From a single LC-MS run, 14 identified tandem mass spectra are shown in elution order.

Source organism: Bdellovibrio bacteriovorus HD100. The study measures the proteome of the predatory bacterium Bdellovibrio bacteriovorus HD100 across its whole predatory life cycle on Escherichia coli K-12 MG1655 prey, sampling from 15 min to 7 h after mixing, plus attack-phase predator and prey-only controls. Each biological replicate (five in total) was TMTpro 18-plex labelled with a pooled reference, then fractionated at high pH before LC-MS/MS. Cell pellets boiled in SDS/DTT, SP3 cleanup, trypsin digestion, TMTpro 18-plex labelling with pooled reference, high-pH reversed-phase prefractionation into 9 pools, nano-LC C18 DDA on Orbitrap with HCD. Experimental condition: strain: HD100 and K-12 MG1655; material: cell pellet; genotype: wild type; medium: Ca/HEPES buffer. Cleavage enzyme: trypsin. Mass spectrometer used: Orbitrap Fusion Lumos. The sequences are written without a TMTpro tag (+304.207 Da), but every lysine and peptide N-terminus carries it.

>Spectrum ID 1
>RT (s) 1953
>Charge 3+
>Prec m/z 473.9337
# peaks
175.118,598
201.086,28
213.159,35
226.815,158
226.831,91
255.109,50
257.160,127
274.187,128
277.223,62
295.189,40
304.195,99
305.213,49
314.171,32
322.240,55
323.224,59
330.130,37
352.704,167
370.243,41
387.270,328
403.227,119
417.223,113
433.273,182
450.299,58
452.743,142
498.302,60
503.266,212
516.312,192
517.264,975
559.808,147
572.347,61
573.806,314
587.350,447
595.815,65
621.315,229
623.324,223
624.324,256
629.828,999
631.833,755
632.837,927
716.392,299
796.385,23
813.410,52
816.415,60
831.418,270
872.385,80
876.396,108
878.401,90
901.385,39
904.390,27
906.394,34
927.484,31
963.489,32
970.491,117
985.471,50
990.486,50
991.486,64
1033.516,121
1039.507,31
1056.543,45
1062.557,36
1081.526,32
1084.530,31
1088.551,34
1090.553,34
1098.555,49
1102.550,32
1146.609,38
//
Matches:
  QRDEAEIVR 99%
Monoisotopic mass: 1418.7802 Da | Measured neutral mass: 1418.779 Da
Fragment annotation:
517.264  b6++
175.118  y1+
587.350  y5+
387.270  y3+
573.806  b7++
716.392  y6+
831.418  y7+
516.312  y4+
433.273  b1+
352.704  b3++
452.743  b5++
274.187  y2+
257.160  y2-NH3+
1033.516  b6+
970.491  y8-NH3+
417.223  b4++
572.347  b2-NH3+
816.415  b4-NH3+
498.302  y4-H2O+
813.410  y7-H2O+
305.213  whole tag
370.243  y3-NH3+
295.189  b2++
1146.609  b7+
330.130  internal EAE
213.159  internal IV
314.171  internal AEI
201.086  internal EA

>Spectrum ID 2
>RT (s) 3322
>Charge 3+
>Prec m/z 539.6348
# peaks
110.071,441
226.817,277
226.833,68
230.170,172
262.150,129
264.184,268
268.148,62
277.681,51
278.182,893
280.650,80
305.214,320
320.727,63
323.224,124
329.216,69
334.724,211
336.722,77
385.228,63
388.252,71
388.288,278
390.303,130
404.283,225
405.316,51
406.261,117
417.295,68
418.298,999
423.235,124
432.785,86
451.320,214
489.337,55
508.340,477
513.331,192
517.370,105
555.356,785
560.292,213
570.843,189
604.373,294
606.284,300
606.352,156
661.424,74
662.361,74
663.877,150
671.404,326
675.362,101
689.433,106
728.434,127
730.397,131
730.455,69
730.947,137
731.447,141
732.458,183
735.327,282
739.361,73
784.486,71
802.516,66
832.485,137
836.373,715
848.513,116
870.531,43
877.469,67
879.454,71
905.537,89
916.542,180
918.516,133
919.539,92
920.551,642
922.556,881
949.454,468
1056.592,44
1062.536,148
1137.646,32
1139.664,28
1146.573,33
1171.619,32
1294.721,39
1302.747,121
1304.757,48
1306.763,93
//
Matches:
  LHLLTESQESR 99%
Monoisotopic mass: 1615.8854 Da | Measured neutral mass: 1615.883 Da
Fragment annotation:
418.298  b1+
278.182  b2++
555.356  b2+
836.373  y7+
949.454  y8+
110.071  Imm-H
305.214  whole tag
606.284  y5+
735.327  y6+
334.724  b3++
1062.536  y9+
390.303  a1+
262.150  y2+
432.785  b5-H2O++
Probably mixed in: TM[Oxidation]EGFGIHTFR [z=3] - y3+ 423.235, y4+ 560.292, y6+ 730.397, b4+ 739.361, y7+ 877.469

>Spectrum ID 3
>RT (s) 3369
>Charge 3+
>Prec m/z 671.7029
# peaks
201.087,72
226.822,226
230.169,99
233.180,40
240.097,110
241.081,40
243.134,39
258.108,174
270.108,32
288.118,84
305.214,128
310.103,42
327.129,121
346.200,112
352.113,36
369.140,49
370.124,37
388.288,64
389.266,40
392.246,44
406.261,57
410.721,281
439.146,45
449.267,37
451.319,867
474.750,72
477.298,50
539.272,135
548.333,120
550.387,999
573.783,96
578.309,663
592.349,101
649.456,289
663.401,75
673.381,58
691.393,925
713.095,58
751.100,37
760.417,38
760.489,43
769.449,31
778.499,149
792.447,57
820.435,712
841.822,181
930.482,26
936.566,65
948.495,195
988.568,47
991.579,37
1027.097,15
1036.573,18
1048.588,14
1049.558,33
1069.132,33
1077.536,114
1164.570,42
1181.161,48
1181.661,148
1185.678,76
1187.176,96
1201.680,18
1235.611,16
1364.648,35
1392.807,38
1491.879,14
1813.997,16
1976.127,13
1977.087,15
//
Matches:
  SGEIEQESAEVVK 99%
Monoisotopic mass: 2012.0923 Da | Measured neutral mass: 2012.087 Da
Fragment annotation:
550.387  y2+
691.393  b4+
451.319  y1+
820.435  b5+
578.309  b3+
649.456  y3+
948.495  b6+
258.108  internal EQ
778.499  y4+
305.214  whole tag
1077.536  b7+
240.097  internal EQ-H2O
288.118  internal ESA
663.401  a4+
201.087  internal AE
936.566  y6+
673.381  b4-H2O+
392.246  b1+
760.489  y4-H2O+
1164.570  b8+
243.134  internal EI
449.267  b2+
1364.648  b10+
270.108  internal ESA-H2O
930.482  b6-H2O+
1235.611  b9+
1048.588  y7-NH3+

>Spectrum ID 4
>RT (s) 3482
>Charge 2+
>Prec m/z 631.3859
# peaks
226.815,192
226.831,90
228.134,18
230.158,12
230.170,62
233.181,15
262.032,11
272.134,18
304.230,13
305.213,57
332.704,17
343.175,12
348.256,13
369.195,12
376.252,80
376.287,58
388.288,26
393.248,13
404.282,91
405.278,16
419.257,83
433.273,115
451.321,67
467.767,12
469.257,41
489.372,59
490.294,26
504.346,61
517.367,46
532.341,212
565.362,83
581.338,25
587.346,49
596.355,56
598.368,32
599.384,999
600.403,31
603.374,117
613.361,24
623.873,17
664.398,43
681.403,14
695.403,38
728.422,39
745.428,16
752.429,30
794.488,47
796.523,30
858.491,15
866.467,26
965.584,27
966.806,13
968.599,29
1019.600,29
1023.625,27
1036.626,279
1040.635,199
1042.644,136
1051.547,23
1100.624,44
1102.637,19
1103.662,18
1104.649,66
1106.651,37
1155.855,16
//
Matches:
  VIM[Oxidation]PVLNR 90%
Monoisotopic mass: 1260.7549 Da | Measured neutral mass: 1260.757 Da
Fragment annotation:
599.384  prec-CH4SO++
404.282  b1+
489.372  a2+
376.287  a1+
305.213  whole tag
794.488  y7-CH4SO+
517.367  b2+
664.398  b3+
598.368  y5+
600.403  b3-CH4SO+
796.523  b5-CH4SO+
581.338  y5-NH3+
272.134  y2-NH3+
858.491  y7+
681.403  y6-CH4SO+
Probably mixed in: QVYGNANLYNK [z=3] - y1+ 451.321, b2+ 532.341, y2+ 565.362, b3+ 695.403, y3+ 728.422, b4+ 752.429, b5+ 866.467, b7+ 1051.547

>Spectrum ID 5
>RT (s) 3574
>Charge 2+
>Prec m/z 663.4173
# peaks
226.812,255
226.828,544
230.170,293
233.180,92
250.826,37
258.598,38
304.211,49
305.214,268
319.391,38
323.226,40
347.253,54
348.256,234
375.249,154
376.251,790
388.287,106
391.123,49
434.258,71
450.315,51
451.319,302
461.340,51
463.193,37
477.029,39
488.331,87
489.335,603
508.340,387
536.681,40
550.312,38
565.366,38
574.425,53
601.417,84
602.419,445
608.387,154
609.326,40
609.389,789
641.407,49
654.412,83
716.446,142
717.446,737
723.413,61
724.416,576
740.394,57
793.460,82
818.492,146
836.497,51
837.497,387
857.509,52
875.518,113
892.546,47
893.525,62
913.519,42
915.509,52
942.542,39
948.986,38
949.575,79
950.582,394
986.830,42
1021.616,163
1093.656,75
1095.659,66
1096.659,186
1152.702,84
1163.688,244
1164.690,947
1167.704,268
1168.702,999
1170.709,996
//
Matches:
  ALLDTGK 99%
Monoisotopic mass: 1324.8211 Da | Measured neutral mass: 1324.820 Da
Fragment annotation:
376.251  b1+
609.389  y3+
717.446  b4+
489.335  b2+
724.416  y4+
602.419  b3+
950.582  y6+
837.497  y5+
508.340  y2+
451.319  y1+
305.214  whole tag
348.256  a1+
818.492  b5+
875.518  b6+
654.412  prec-H2O++
574.425  a3+
857.509  b6-H2O+
461.340  a2+

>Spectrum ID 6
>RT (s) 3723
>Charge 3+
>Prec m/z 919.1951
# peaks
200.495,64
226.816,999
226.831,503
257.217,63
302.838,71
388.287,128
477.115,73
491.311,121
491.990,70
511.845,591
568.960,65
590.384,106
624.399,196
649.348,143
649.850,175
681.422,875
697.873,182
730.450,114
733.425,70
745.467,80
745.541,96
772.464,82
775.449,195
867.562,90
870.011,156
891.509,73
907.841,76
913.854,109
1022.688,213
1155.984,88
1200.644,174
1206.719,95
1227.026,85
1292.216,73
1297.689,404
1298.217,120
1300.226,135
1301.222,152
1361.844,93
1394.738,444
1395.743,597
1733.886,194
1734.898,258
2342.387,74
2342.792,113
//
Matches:
  SVVKPQNPPPAQEPNYLLR 90%
Monoisotopic mass: 2754.5678 Da | Measured neutral mass: 2754.563 Da
Fragment annotation:
681.422  b7++
1395.743  y12+ 13C
511.845  b4++
1394.738  y12+
1297.689  y11+
1734.898  y15+ 13C
1022.688  b4+
624.399  b6++
775.449  y6+
1733.886  y15+
697.873  y12++
649.850  y11++ 13C
1200.644  y10+
649.348  y11++
491.311  b2+
590.384  b3+
1361.844  b7+
772.464  internal KPQN

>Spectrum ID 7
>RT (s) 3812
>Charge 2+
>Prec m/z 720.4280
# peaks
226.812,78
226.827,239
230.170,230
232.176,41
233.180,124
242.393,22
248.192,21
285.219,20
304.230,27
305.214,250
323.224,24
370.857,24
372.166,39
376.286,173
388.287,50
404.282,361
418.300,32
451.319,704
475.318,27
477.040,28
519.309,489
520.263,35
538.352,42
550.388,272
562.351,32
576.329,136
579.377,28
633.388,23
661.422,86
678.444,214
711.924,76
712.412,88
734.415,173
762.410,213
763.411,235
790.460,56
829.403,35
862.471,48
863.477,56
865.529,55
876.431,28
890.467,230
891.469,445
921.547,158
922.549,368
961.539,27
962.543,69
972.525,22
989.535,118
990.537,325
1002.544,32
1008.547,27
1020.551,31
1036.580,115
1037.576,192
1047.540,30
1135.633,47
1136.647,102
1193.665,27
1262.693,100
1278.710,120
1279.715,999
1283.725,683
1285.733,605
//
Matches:
  VDGWQVK 99%
Monoisotopic mass: 1438.8429 Da | Measured neutral mass: 1438.841 Da
Fragment annotation:
451.319  y1+
519.309  b2+
404.282  b1+
550.388  y2+
305.214  whole tag
890.467  b5+
678.444  y3+
762.410  b4+
734.415  a4+
376.286  a1+
921.547  y5+
576.329  b3+
989.535  b6+
1036.580  y6+
661.422  y3-NH3+
862.471  a5+
372.166  internal GWQ
961.539  a6+

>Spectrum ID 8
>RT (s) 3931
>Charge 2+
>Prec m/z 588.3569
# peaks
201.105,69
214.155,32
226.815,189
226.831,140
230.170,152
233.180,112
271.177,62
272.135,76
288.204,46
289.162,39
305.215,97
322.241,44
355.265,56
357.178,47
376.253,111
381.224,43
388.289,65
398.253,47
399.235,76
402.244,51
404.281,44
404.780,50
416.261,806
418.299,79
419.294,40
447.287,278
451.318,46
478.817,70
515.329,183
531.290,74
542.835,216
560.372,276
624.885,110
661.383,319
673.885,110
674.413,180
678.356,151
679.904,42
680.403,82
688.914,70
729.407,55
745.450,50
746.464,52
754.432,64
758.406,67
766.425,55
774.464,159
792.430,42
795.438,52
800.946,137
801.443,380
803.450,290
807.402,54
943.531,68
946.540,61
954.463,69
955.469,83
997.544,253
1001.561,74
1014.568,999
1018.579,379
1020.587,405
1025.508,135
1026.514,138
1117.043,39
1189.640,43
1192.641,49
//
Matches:
  LNEILNR 85%
Monoisotopic mass: 1174.6995 Da | Measured neutral mass: 1174.699 Da
Fragment annotation:
661.383  b3+
515.329  y4+
774.464  b4+
305.215  whole tag
418.299  b1+
272.135  y2-NH3+
758.406  y6+
402.244  y3+
289.162  y2+

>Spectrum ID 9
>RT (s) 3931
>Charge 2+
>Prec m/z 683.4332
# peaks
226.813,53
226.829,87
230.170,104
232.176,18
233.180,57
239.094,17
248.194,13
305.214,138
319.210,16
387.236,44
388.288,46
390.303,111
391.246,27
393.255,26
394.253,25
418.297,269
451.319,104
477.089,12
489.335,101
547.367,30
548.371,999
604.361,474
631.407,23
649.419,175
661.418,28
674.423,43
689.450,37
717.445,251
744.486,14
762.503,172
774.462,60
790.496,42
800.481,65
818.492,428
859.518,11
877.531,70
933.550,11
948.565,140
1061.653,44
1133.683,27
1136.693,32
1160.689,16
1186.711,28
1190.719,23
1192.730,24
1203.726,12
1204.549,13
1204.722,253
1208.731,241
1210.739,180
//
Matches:
  LADLTPK 95%
Monoisotopic mass: 1364.8524 Da | Measured neutral mass: 1364.852 Da
Fragment annotation:
548.371  y2+
604.361  b3+
818.492  b5+
418.297  b1+
717.445  b4+
649.419  y3+
762.503  y4+
948.565  y6+
305.214  whole tag
390.303  a1+
451.319  y1+
489.335  b2+
877.531  y5+
800.481  b5-H2O+
674.423  prec-H2O++
790.496  a5+
689.450  a4+
631.407  y3-H2O+
744.486  y4-H2O+
859.518  y5-H2O+

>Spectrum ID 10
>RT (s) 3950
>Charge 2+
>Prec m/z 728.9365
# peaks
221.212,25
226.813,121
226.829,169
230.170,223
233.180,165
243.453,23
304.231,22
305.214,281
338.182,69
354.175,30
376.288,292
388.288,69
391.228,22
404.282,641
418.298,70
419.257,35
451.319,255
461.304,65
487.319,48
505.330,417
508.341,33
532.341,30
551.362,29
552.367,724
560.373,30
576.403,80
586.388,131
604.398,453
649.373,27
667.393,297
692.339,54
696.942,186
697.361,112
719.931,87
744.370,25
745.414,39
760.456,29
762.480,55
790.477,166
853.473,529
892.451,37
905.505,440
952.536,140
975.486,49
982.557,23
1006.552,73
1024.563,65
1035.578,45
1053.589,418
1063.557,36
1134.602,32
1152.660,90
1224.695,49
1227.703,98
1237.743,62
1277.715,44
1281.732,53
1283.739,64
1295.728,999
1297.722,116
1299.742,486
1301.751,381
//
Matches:
  VTVWDTK 99%
Monoisotopic mass: 1455.8583 Da | Measured neutral mass: 1455.858 Da
Fragment annotation:
552.367  y2+
404.282  b1+
853.473  y4+
604.398  b3+
905.505  b5+
1053.589  y6+
505.330  b2+
667.393  y3+
376.288  a1+
305.214  whole tag
451.319  y1+
790.477  b4+
952.536  y5+
586.388  b3-H2O+
719.931  prec-H2O++
576.403  a3+
1006.552  b6+
762.480  a4+
487.319  b2-H2O+
1035.578  y6-H2O+

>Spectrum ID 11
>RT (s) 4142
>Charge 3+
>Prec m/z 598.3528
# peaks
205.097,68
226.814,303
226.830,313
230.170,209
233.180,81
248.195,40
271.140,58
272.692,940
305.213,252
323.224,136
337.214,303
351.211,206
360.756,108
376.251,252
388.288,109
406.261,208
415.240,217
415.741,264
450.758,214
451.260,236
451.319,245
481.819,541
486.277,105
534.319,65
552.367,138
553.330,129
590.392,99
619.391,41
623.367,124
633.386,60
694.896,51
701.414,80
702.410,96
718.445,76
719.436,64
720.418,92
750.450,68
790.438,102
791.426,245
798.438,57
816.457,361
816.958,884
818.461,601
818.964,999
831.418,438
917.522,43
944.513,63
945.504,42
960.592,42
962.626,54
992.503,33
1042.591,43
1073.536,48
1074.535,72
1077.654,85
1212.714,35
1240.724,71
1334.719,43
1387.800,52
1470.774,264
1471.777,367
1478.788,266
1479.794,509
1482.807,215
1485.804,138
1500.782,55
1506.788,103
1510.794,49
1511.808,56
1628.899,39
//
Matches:
  TFYDLELKR 90%
Monoisotopic mass: 1792.0380 Da | Measured neutral mass: 1792.037 Da
Fragment annotation:
481.819  y5++
831.418  b4+
305.213  whole tag
406.261  b1+
553.330  b2+
360.756  y3++
590.392  y2-NH3+
1077.654  y6+
1240.724  y7+
944.513  b5+
962.626  y5+
1387.800  y8+
1073.536  b6+
Probably mixed in: TQVSMFDMTK [z=3] - y1+ 451.319, b2+ 534.319, y2+ 552.367, b3+ 633.386, b4+ 720.418, y4+ 798.438, y5+ 945.504

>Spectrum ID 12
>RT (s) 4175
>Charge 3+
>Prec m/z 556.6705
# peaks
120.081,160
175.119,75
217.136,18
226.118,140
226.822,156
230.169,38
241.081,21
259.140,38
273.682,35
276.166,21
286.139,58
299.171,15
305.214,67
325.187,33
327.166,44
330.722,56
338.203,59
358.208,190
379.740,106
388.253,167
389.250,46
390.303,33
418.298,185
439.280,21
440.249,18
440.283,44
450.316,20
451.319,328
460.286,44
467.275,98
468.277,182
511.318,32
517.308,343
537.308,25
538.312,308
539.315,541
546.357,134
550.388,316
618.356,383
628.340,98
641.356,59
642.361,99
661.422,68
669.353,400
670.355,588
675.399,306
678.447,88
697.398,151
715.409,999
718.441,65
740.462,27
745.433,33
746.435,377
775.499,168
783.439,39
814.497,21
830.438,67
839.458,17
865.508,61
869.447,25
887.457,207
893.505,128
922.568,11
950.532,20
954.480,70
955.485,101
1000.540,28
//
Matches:
  IQEAFPQVK 99%
Monoisotopic mass: 1666.9903 Da | Measured neutral mass: 1666.990 Da
Fragment annotation:
746.435  b4+
451.319  y1+
550.388  y2+
675.399  b3+
418.298  b1+
775.499  y4+
388.253  y4++
120.081  Imm-F
546.357  b2+
893.505  b5+
379.740  y4-NH3++
678.447  y3+
661.422  y3-NH3+
305.214  whole tag
718.441  a4+
865.508  a5+
325.187  internal PQV
390.303  a1+
922.568  y5+
Probably mixed in: YAMIGDPTGALTR [z=3] - y1+ 175.119, y2+ 276.166, y3+ 389.250, y4+ 460.286, y5+ 517.308, b2+ 539.315, y6+ 618.356, b3+ 670.355, y7+ 715.409, b4+ 783.439, y8+ 830.438, y9+ 887.457, b6+ 955.485, y10+ 1000.540

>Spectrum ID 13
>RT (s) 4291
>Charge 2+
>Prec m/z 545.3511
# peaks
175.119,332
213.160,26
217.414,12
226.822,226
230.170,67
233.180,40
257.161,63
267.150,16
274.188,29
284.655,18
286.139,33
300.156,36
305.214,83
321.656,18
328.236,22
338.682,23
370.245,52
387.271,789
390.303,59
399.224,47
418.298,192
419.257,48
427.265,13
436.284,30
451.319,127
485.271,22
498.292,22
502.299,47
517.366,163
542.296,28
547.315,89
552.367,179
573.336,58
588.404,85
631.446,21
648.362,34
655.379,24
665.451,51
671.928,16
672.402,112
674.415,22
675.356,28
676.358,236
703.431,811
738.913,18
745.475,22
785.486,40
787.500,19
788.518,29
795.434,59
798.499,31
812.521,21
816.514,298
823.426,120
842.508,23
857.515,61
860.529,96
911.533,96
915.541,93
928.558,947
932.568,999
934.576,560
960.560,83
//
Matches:
  LVADLVR 99%
Monoisotopic mass: 1088.6878 Da | Measured neutral mass: 1088.688 Da
Fragment annotation:
703.431  b4+
387.271  y3+
175.119  y1+
816.514  b5+
418.298  b1+
517.366  b2+
672.402  y6+
588.404  b3+
305.214  whole tag
257.161  y2-NH3+
390.303  a1+
573.336  y5+
370.245  y3-NH3+
399.224  internal VADL
502.299  y4+
300.156  internal ADL
286.139  internal VAD
798.499  b5-H2O+
274.188  y2+
788.518  a5+
655.379  y6-NH3+
485.271  y4-NH3+

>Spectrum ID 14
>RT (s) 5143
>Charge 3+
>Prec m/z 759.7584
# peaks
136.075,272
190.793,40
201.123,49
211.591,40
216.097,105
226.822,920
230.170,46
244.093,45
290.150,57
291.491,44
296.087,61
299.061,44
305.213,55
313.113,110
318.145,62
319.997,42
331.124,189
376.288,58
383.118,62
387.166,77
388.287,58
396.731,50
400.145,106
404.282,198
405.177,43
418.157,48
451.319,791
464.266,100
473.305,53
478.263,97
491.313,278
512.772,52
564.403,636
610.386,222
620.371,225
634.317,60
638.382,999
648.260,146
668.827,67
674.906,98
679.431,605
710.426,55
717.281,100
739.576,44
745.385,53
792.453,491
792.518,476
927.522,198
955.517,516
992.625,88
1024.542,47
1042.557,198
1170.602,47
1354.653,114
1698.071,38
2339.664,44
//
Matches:
  VSFPGYSQDSILDLK 99%
Monoisotopic mass: 2276.2549 Da | Measured neutral mass: 2276.253 Da
Fragment annotation:
638.382  b3+
451.319  y1+
564.403  y2+
679.431  y3+
955.517  b6+
792.453  b5+
792.518  y4+
491.313  b2+
136.075  Imm-Y
620.371  b3-H2O+
610.386  a3+
1042.557  b7+
927.522  a6+
404.282  b1+
331.124  internal SQD
648.260  internal PGYSQD
1354.653  b10-H2O+
313.113  internal SQD-H2O
216.097  internal SQ
992.625  y6+
318.145  internal PGY
376.288  a1+
305.213  whole tag
473.305  b2-H2O+
201.123  internal SI
418.157  internal SQDS
1024.542  b7-H2O+
1170.602  b8+
244.093  internal QD
405.177  internal PGYS